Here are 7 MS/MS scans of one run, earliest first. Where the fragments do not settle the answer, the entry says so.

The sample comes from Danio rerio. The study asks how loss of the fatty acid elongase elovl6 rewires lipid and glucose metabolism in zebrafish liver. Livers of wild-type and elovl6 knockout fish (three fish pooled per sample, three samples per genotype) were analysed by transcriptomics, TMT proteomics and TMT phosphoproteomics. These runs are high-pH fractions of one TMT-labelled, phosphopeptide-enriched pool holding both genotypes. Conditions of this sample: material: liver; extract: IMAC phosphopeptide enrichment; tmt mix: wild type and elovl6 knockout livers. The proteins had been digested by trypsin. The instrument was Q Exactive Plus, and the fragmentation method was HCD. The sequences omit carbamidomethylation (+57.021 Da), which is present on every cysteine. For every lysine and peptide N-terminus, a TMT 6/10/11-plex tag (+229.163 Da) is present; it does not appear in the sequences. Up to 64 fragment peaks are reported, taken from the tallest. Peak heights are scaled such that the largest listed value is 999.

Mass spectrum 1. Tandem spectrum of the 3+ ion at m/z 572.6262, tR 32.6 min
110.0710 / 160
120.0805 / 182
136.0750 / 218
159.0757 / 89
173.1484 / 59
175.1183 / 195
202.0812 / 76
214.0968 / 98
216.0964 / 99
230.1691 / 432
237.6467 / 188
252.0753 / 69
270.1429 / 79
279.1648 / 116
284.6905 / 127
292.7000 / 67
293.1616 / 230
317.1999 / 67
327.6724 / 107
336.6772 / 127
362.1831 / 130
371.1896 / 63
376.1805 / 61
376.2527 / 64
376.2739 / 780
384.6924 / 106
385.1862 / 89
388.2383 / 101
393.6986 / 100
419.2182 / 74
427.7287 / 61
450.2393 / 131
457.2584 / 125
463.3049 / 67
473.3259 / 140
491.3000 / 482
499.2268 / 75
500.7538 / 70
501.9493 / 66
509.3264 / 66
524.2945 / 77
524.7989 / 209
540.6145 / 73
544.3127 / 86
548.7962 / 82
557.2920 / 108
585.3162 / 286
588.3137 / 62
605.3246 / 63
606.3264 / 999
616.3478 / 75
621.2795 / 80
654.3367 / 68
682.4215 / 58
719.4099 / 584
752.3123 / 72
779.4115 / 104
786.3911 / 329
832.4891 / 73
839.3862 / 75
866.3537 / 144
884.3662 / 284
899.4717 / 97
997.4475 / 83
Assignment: SAS[+79.9663]QSNILDDK
Confidence: 99%
Molecular formula: C63[13C]8H121N16[15N]2O28P; Error: +1.4 ppm; Intensity explained: 53%; Species: Danio rerio
Peak assignments:
110.0710 / 160 <unassigned>
120.0805 / 182 <unassigned>
136.0750 / 218 <unassigned>
159.0757 / 89 <unassigned>
173.1484 / 59 <unassigned>
175.1183 / 195 <unassigned>
202.0812 / 76 <internal SN>
214.0968 / 98 <unassigned>
216.0964 / 99 <internal QS>
230.1691 / 432 <cleaved tag>
237.6467 / 188 <unassigned>
252.0753 / 69 <unassigned>
270.1429 / 79 <unassigned>
279.1648 / 116 <unassigned>
284.6905 / 127 <unassigned>
292.7000 / 67 <unassigned>
293.1616 / 230 <unassigned>
317.1999 / 67 <b(1)>
327.6724 / 107 <unassigned>
336.6772 / 127 <unassigned>
362.1831 / 130 <unassigned>
371.1896 / 63 <unassigned>
376.1805 / 61 <unassigned>
376.2527 / 64 <unassigned>
376.2739 / 780 <y(1)>
384.6924 / 106 <unassigned>
385.1862 / 89 <unassigned>
388.2383 / 101 <b(2)>
393.6986 / 100 <unassigned>
419.2182 / 74 <unassigned>
427.7287 / 61 <unassigned>
450.2393 / 131 <unassigned>
457.2584 / 125 <b(3)-98>
463.3049 / 67 <unassigned>
473.3259 / 140 <unassigned>
491.3000 / 482 <y(2)>
499.2268 / 75 <unassigned>
500.7538 / 70 <unassigned>
501.9493 / 66 <unassigned>
509.3264 / 66 <unassigned>
524.2945 / 77 <unassigned>
524.7989 / 209 <unassigned>
540.6145 / 73 <unassigned>
544.3127 / 86 <unassigned>
548.7962 / 82 <unassigned>
557.2920 / 108 <unassigned>
585.3162 / 286 <b(4)-98>
588.3137 / 62 <y(3)-18>
605.3246 / 63 <unassigned>
606.3264 / 999 <y(3)>
616.3478 / 75 <unassigned>
621.2795 / 80 <unassigned>
654.3367 / 68 <unassigned>
682.4215 / 58 <unassigned>
719.4099 / 584 <y(4)>
752.3123 / 72 <b(5)-18>
779.4115 / 104 <unassigned>
786.3911 / 329 <b(6)-98>
832.4891 / 73 <y(5)>
839.3862 / 75 <unassigned>
866.3537 / 144 <b(6)-18>
884.3662 / 284 <b(6)>
899.4717 / 97 <b(7)-98>
997.4475 / 83 <b(7)>

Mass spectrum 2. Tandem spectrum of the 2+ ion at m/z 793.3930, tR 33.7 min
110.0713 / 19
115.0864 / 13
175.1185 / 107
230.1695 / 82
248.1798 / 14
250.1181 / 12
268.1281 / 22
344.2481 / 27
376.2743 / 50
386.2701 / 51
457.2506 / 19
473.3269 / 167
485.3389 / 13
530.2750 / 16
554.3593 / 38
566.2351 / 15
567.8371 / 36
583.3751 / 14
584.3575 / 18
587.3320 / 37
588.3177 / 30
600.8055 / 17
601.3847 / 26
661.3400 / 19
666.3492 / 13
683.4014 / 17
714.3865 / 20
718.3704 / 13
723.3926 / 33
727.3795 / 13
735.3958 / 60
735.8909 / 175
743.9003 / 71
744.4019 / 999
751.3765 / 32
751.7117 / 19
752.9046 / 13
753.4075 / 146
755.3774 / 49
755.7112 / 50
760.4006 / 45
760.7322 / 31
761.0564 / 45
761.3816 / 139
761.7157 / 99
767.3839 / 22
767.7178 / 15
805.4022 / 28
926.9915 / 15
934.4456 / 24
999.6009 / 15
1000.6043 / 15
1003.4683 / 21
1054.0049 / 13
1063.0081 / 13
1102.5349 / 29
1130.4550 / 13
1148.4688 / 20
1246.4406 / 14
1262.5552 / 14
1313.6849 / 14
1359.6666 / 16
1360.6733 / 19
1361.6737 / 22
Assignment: RVS[+79.9663]ESMPAMLR
Confidence: 99%
Molecular formula: C60[13C]4H114N18[15N]O21PS2; Error: -0.4 ppm; Intensity explained: 45%; Species: Danio rerio
Peak assignments:
110.0713 / 19 <unassigned>
115.0864 / 13 <unassigned>
175.1185 / 107 <y(1)>
230.1695 / 82 <cleaved tag>
248.1798 / 14 <unassigned>
250.1181 / 12 <unassigned>
268.1281 / 22 <unassigned>
344.2481 / 27 <unassigned>
376.2743 / 50 <unassigned>
386.2701 / 51 <b(1)>
457.2506 / 19 <unassigned>
473.3269 / 167 <unassigned>
485.3389 / 13 <b(2)>
530.2750 / 16 <unassigned>
554.3593 / 38 <b(3)-98>
566.2351 / 15 <unassigned>
567.8371 / 36 <unassigned>
583.3751 / 14 <unassigned>
584.3575 / 18 <unassigned>
587.3320 / 37 <y(5)>
588.3177 / 30 <unassigned>
600.8055 / 17 <b(9)-98^2+>
601.3847 / 26 <unassigned>
661.3400 / 19 <unassigned>
666.3492 / 13 <unassigned>
683.4014 / 17 <b(4)-98>
714.3865 / 20 <unassigned>
718.3704 / 13 <y(6)>
723.3926 / 33 <unassigned>
727.3795 / 13 <unassigned>
735.3958 / 60 <unassigned>
735.8909 / 175 <unassigned>
743.9003 / 71 <unassigned>
744.4019 / 999 <precursor-98^2+>
751.3765 / 32 <unassigned>
751.7117 / 19 <unassigned>
752.9046 / 13 <unassigned>
753.4075 / 146 <unassigned>
755.3774 / 49 <unassigned>
755.7112 / 50 <unassigned>
760.4006 / 45 <unassigned>
760.7322 / 31 <unassigned>
761.0564 / 45 <unassigned>
761.3816 / 139 <unassigned>
761.7157 / 99 <unassigned>
767.3839 / 22 <unassigned>
767.7178 / 15 <unassigned>
805.4022 / 28 <y(7)>
926.9915 / 15 <unassigned>
934.4456 / 24 <y(8)>
999.6009 / 15 <unassigned>
1000.6043 / 15 <unassigned>
1003.4683 / 21 <y(9)-98>
1054.0049 / 13 <unassigned>
1063.0081 / 13 <unassigned>
1102.5349 / 29 <y(10)-98>
1130.4550 / 13 <unassigned>
1148.4688 / 20 <unassigned>
1246.4406 / 14 <unassigned>
1262.5552 / 14 <unassigned>
1313.6849 / 14 <b(10)-98>
1359.6666 / 16 <unassigned>
1360.6733 / 19 <unassigned>
1361.6737 / 22 <unassigned>

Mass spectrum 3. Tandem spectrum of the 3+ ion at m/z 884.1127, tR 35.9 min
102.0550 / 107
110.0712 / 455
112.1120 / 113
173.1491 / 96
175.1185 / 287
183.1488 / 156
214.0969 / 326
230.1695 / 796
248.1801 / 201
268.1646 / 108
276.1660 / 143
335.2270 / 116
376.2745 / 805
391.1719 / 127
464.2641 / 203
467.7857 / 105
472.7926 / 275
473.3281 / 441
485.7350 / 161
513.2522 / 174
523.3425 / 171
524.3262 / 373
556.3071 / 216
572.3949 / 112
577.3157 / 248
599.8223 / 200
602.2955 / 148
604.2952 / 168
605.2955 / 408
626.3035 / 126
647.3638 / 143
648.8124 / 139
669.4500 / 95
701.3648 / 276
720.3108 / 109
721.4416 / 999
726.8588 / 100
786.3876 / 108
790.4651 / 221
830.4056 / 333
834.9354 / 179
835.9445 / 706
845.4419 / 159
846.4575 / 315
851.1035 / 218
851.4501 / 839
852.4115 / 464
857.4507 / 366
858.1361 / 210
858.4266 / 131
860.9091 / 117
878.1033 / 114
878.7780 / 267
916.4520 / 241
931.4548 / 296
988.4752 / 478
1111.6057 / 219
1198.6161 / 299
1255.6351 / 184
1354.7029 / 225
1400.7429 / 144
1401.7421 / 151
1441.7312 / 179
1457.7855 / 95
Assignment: NEEVETGPIGVSPSHS[+79.9663]PTFK
Confidence: 99%
Molecular formula: C108[13C]8H183N26[15N]2O40P; Error: +2.6 ppm; Intensity explained: 54%; Species: Danio rerio
Peak assignments:
102.0550 / 107 <immonium E>
110.0712 / 455 <immonium H>
112.1120 / 113 <unassigned>
173.1491 / 96 <unassigned>
175.1185 / 287 <unassigned>
183.1488 / 156 <unassigned>
214.0969 / 326 <unassigned>
230.1695 / 796 <cleaved tag>
248.1801 / 201 <unassigned>
268.1646 / 108 <internal GPI>
276.1660 / 143 <unassigned>
335.2270 / 116 <unassigned>
376.2745 / 805 <y(1)>
391.1719 / 127 <unassigned>
464.2641 / 203 <y(6)-98^2+>
467.7857 / 105 <unassigned>
472.7926 / 275 <unassigned>
473.3281 / 441 <unassigned>
485.7350 / 161 <unassigned>
513.2522 / 174 <y(6)^2+>
523.3425 / 171 <y(2)>
524.3262 / 373 <unassigned>
556.3071 / 216 <y(8)-98^2+>
572.3949 / 112 <unassigned>
577.3157 / 248 <unassigned>
599.8223 / 200 <y(9)-98^2+>
602.2955 / 148 <b(3)>
604.2952 / 168 <unassigned>
605.2955 / 408 <y(8)^2+>
626.3035 / 126 <unassigned>
647.3638 / 143 <unassigned>
648.8124 / 139 <y(9)^2+>
669.4500 / 95 <unassigned>
701.3648 / 276 <b(4)>
720.3108 / 109 <unassigned>
721.4416 / 999 <y(4)>
726.8588 / 100 <y(11)^2+>
786.3876 / 108 <unassigned>
790.4651 / 221 <y(5)-98>
830.4056 / 333 <b(5)>
834.9354 / 179 <unassigned>
835.9445 / 706 <unassigned>
845.4419 / 159 <unassigned>
846.4575 / 315 <unassigned>
851.1035 / 218 <unassigned>
851.4501 / 839 <precursor-98^3+>
852.4115 / 464 <unassigned>
857.4507 / 366 <unassigned>
858.1361 / 210 <unassigned>
858.4266 / 131 <unassigned>
860.9091 / 117 <unassigned>
878.1033 / 114 <precursor-18^3+>
878.7780 / 267 <unassigned>
916.4520 / 241 <b(16)-98^2+>
931.4548 / 296 <b(6)>
988.4752 / 478 <b(7)>
1111.6057 / 219 <y(8)-98>
1198.6161 / 299 <b(9)>
1255.6351 / 184 <b(10)>
1354.7029 / 225 <b(11)>
1400.7429 / 144 <unassigned>
1401.7421 / 151 <unassigned>
1441.7312 / 179 <b(12)>
1457.7855 / 95 <unassigned>

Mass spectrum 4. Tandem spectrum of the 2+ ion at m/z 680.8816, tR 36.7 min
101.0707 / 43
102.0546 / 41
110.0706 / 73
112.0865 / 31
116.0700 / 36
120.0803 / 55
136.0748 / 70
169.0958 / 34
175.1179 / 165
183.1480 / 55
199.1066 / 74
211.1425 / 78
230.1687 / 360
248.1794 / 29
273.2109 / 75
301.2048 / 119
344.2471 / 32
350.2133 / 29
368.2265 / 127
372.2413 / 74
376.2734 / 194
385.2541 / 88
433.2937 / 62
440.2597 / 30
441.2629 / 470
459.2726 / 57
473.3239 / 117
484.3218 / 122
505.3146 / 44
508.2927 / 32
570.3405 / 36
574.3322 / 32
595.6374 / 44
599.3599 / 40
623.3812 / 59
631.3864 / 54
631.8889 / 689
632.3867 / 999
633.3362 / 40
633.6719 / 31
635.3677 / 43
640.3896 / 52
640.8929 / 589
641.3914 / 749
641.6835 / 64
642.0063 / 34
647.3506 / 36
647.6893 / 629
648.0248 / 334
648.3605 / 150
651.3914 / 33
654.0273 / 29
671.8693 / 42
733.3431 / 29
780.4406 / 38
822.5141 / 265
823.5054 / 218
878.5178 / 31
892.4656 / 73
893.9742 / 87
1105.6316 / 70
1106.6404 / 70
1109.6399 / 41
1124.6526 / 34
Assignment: AAS[+79.9663]PIQVPLR
Confidence: 99%
Molecular formula: C55[13C]4H103N15[15N]O18P; Error: +0.6 ppm; Intensity explained: 44%; Species: Danio rerio
Peak assignments:
101.0707 / 43 <immonium Q>
102.0546 / 41 <unassigned>
110.0706 / 73 <unassigned>
112.0865 / 31 <immonium R-17>
116.0700 / 36 <unassigned>
120.0803 / 55 <unassigned>
136.0748 / 70 <unassigned>
169.0958 / 34 <unassigned>
175.1179 / 165 <y(1)>
183.1480 / 55 <unassigned>
199.1066 / 74 <unassigned>
211.1425 / 78 <unassigned>
230.1687 / 360 <cleaved tag>
248.1794 / 29 <unassigned>
273.2109 / 75 <a(1)>
301.2048 / 119 <b(1)>
344.2471 / 32 <a(2)>
350.2133 / 29 <unassigned>
368.2265 / 127 <y(3)-17>
372.2413 / 74 <b(2)>
376.2734 / 194 <unassigned>
385.2541 / 88 <y(3)>
433.2937 / 62 <unassigned>
440.2597 / 30 <unassigned>
441.2629 / 470 <b(3)-98>
459.2726 / 57 <unassigned>
473.3239 / 117 <unassigned>
484.3218 / 122 <y(4)>
505.3146 / 44 <unassigned>
508.2927 / 32 <unassigned>
570.3405 / 36 <unassigned>
574.3322 / 32 <unassigned>
595.6374 / 44 <unassigned>
599.3599 / 40 <unassigned>
623.3812 / 59 <unassigned>
631.3864 / 54 <unassigned>
631.8889 / 689 <precursor-98^2+>
632.3867 / 999 <precursor-98^2+ iso1>
633.3362 / 40 <unassigned>
633.6719 / 31 <unassigned>
635.3677 / 43 <unassigned>
640.3896 / 52 <unassigned>
640.8929 / 589 <unassigned>
641.3914 / 749 <unassigned>
641.6835 / 64 <unassigned>
642.0063 / 34 <unassigned>
647.3506 / 36 <unassigned>
647.6893 / 629 <unassigned>
648.0248 / 334 <unassigned>
648.3605 / 150 <unassigned>
651.3914 / 33 <b(5)-98>
654.0273 / 29 <unassigned>
671.8693 / 42 <precursor-18^2+>
733.3431 / 29 <unassigned>
780.4406 / 38 <unassigned>
822.5141 / 265 <y(7)>
823.5054 / 218 <unassigned>
878.5178 / 31 <b(7)-98>
892.4656 / 73 <unassigned>
893.9742 / 87 <unassigned>
1105.6316 / 70 <unassigned>
1106.6404 / 70 <unassigned>
1109.6399 / 41 <unassigned>
1124.6526 / 34 <unassigned>

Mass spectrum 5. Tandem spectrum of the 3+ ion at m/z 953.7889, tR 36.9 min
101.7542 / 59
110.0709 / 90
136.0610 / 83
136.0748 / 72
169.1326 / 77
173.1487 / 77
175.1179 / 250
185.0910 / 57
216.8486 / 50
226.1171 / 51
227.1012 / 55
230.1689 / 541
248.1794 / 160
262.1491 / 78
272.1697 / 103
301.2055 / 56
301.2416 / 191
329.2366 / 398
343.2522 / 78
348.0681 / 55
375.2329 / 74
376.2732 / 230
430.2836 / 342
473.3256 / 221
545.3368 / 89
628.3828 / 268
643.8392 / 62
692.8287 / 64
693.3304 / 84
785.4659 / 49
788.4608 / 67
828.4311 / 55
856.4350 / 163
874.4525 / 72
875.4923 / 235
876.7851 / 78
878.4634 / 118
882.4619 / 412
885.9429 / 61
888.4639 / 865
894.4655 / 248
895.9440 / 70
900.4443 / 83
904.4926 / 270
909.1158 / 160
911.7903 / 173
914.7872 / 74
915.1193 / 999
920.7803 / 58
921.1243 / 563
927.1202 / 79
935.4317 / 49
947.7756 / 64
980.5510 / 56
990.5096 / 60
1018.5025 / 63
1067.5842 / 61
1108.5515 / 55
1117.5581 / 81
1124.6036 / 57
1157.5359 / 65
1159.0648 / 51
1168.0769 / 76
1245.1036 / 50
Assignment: VTPTPPASSGPSS[+79.9663]ARS[+79.9663]DSGSVGLLSR
Confidence: 65%
Also possible: VTPTPPASSGPS[+79.9663]SARS[+79.9663]DSGSVGLLSR, 30%
The fragments leave the site open.
Species: Danio rerio
Peak assignments, taking the likeliest candidate:
101.7542 / 59 <unassigned>
110.0709 / 90 <unassigned>
136.0610 / 83 <unassigned>
136.0748 / 72 <unassigned>
169.1326 / 77 <unassigned>
173.1487 / 77 <unassigned>
175.1179 / 250 <y(1)>
185.0910 / 57 <unassigned>
216.8486 / 50 <unassigned>
226.1171 / 51 <unassigned>
227.1012 / 55 <unassigned>
230.1689 / 541 <cleaved tag>
248.1794 / 160 <unassigned>
262.1491 / 78 <y(2)>
272.1697 / 103 <unassigned>
301.2055 / 56 <unassigned>
301.2416 / 191 <a(1)>
329.2366 / 398 <b(1)>
343.2522 / 78 <unassigned>
348.0681 / 55 <unassigned>
375.2329 / 74 <y(3)>
376.2732 / 230 <unassigned>
430.2836 / 342 <b(2)>
473.3256 / 221 <unassigned>
545.3368 / 89 <y(5)>
628.3828 / 268 <b(4)>
643.8392 / 62 <y(13)-98^2+>
692.8287 / 64 <y(13)^2+>
693.3304 / 84 <y(13)^2+ iso1>
785.4659 / 49 <unassigned>
788.4608 / 67 <y(8)>
828.4311 / 55 <unassigned>
856.4350 / 163 <unassigned>
874.4525 / 72 <unassigned>
875.4923 / 235 <y(9)>
876.7851 / 78 <unassigned>
878.4634 / 118 <unassigned>
882.4619 / 412 <unassigned>
885.9429 / 61 <unassigned>
888.4639 / 865 <unassigned>
894.4655 / 248 <unassigned>
895.9440 / 70 <unassigned>
900.4443 / 83 <unassigned>
904.4926 / 270 <unassigned>
909.1158 / 160 <unassigned>
911.7903 / 173 <unassigned>
914.7872 / 74 <unassigned>
915.1193 / 999 <unassigned>
920.7803 / 58 <unassigned>
921.1243 / 563 <precursor-98^3+>
927.1202 / 79 <unassigned>
935.4317 / 49 <unassigned>
947.7756 / 64 <precursor-18^3+>
980.5510 / 56 <b(8)>
990.5096 / 60 <y(10)>
1018.5025 / 63 <unassigned>
1067.5842 / 61 <b(9)>
1108.5515 / 55 <unassigned>
1117.5581 / 81 <unassigned>
1124.6036 / 57 <b(10)>
1157.5359 / 65 <unassigned>
1159.0648 / 51 <unassigned>
1168.0769 / 76 <unassigned>
1245.1036 / 50 <unassigned>

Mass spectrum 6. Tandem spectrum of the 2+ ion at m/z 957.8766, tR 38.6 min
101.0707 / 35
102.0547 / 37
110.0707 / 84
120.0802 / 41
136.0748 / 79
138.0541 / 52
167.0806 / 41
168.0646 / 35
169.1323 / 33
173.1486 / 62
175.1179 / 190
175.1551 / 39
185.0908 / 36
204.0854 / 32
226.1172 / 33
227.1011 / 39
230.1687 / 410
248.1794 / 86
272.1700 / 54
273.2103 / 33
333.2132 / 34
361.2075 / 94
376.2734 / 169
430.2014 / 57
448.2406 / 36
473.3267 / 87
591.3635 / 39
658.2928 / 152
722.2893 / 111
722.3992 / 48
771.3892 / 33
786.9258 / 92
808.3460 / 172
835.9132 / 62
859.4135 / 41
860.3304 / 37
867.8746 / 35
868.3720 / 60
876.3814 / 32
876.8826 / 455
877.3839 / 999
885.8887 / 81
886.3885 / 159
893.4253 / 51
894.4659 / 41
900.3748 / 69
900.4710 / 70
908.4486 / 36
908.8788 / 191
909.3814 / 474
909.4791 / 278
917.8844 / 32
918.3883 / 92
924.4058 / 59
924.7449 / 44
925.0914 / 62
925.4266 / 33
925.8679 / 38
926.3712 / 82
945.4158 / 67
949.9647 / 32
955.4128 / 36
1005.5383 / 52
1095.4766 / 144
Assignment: MSGGMDFAS[+79.9663]PMGM[+15.9949]DR
Confidence: 55%
Also possible: MSGGMDFAS[+79.9663]PM[+15.9949]GMDR, 35%
The fragments leave the site open.
Species: Danio rerio
Peak assignments, taking the likeliest candidate:
101.0707 / 35 <unassigned>
102.0547 / 37 <unassigned>
110.0707 / 84 <unassigned>
120.0802 / 41 <immonium F>
136.0748 / 79 <unassigned>
138.0541 / 52 <unassigned>
167.0806 / 41 <unassigned>
168.0646 / 35 <unassigned>
169.1323 / 33 <unassigned>
173.1486 / 62 <unassigned>
175.1179 / 190 <y(1)>
175.1551 / 39 <unassigned>
185.0908 / 36 <unassigned>
204.0854 / 32 <unassigned>
226.1172 / 33 <unassigned>
227.1011 / 39 <unassigned>
230.1687 / 410 <cleaved tag>
248.1794 / 86 <unassigned>
272.1700 / 54 <unassigned>
273.2103 / 33 <unassigned>
333.2132 / 34 <a(1)>
361.2075 / 94 <b(1)>
376.2734 / 169 <unassigned>
430.2014 / 57 <y(4)-64>
448.2406 / 36 <b(2)>
473.3267 / 87 <unassigned>
591.3635 / 39 <unassigned>
658.2928 / 152 <y(6)-64>
722.2893 / 111 <y(6)>
722.3992 / 48 <unassigned>
771.3892 / 33 <unassigned>
786.9258 / 92 <unassigned>
808.3460 / 172 <b(6)>
835.9132 / 62 <unassigned>
859.4135 / 41 <unassigned>
860.3304 / 37 <unassigned>
867.8746 / 35 <unassigned>
868.3720 / 60 <unassigned>
876.3814 / 32 <unassigned>
876.8826 / 455 <unassigned>
877.3839 / 999 <unassigned>
885.8887 / 81 <unassigned>
886.3885 / 159 <unassigned>
893.4253 / 51 <unassigned>
894.4659 / 41 <unassigned>
900.3748 / 69 <unassigned>
900.4710 / 70 <unassigned>
908.4486 / 36 <unassigned>
908.8788 / 191 <precursor-98^2+>
909.3814 / 474 <unassigned>
909.4791 / 278 <unassigned>
917.8844 / 32 <unassigned>
918.3883 / 92 <unassigned>
924.4058 / 59 <unassigned>
924.7449 / 44 <unassigned>
925.0914 / 62 <unassigned>
925.4266 / 33 <unassigned>
925.8679 / 38 <precursor-64^2+>
926.3712 / 82 <precursor-64^2+ iso1>
945.4158 / 67 <unassigned>
949.9647 / 32 <unassigned>
955.4128 / 36 <b(7)>
1005.5383 / 52 <unassigned>
1095.4766 / 144 <b(9)-98>

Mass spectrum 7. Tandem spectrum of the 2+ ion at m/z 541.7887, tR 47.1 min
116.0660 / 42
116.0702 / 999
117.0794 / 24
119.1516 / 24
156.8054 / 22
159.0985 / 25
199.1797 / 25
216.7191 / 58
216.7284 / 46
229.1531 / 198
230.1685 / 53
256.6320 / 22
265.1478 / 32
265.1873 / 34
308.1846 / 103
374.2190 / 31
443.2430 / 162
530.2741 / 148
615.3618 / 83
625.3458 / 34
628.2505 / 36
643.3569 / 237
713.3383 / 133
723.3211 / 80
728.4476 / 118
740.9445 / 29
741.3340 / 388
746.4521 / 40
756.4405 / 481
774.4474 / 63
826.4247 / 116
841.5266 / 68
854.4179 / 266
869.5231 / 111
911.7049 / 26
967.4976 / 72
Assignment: SGS[+79.9663]SLLLP
Confidence: 50%
Also possible: SGS[+79.9663]SILIP, 50%
I/L variants: identical fragment masses.
Peak assignments, taking the likeliest candidate:
116.0660 / 42 <unassigned>
116.0702 / 999 <y(1)>
117.0794 / 24 <unassigned>
119.1516 / 24 <unassigned>
156.8054 / 22 <unassigned>
159.0985 / 25 <unassigned>
199.1797 / 25 <unassigned>
216.7191 / 58 <unassigned>
216.7284 / 46 <unassigned>
229.1531 / 198 <y(2)>
230.1685 / 53 <cleaved tag>
256.6320 / 22 <unassigned>
265.1478 / 32 <unassigned>
265.1873 / 34 <unassigned>
308.1846 / 103 <unassigned>
374.2190 / 31 <b(2)>
443.2430 / 162 <b(3)-98>
530.2741 / 148 <b(4)-98>
615.3618 / 83 <unassigned>
625.3458 / 34 <unassigned>
628.2505 / 36 <b(4)>
643.3569 / 237 <b(5)-98>
713.3383 / 133 <a(5)>
723.3211 / 80 <b(5)-18>
728.4476 / 118 <unassigned>
740.9445 / 29 <unassigned>
741.3340 / 388 <b(5)>
746.4521 / 40 <unassigned>
756.4405 / 481 <b(6)-98>
774.4474 / 63 <unassigned>
826.4247 / 116 <a(6)>
841.5266 / 68 <unassigned>
854.4179 / 266 <b(6)>
869.5231 / 111 <b(7)-98>
911.7049 / 26 <unassigned>
967.4976 / 72 <b(7)>